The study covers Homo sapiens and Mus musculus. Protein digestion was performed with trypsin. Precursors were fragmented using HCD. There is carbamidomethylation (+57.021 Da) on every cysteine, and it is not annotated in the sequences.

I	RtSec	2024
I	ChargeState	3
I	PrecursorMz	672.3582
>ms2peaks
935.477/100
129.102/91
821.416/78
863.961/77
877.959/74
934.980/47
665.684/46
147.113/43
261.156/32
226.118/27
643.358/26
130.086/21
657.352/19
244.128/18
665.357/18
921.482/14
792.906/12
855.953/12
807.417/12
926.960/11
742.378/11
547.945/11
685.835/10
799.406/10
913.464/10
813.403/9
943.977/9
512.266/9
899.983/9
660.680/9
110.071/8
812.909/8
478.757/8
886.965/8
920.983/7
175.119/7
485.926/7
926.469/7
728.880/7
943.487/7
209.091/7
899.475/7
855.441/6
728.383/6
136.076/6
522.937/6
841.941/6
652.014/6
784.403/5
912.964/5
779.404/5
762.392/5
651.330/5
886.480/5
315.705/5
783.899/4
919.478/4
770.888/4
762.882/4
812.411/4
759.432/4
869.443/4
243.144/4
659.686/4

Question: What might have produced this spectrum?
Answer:
- TWRLNERHYGGLTGLNK 99%

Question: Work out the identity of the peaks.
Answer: 935.48 (b16^2+ isotope) | 129.10 (y1-H2O) | 821.42 (b14^2+) | 877.96 (b15^2+) | 934.98 (b16^2+) | 147.11 (y1) | 261.16 (y2) | 130.09 (y1-NH3) | 244.13 (y2-NH3) | 792.91 (b13^2+) | 855.95 (y15-NH3^2+) | 742.38 (b12^2+) | 685.84 (b11^2+) | 110.07 (immonium H) | 812.91 (b14-NH3^2+) | 478.76 (b7^2+) | 926.47 (b16-NH3^2+) | 136.08 (immonium Y) | 784.40 (b13-H2O^2+ isotope) | 783.90 (b13-H2O^2+) | 812.41 (b14-H2O^2+) | 759.43 (y8) | 869.44 (b15-NH3^2+) | 243.14 (y2-H2O)

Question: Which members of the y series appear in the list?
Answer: y1, y2 and y8.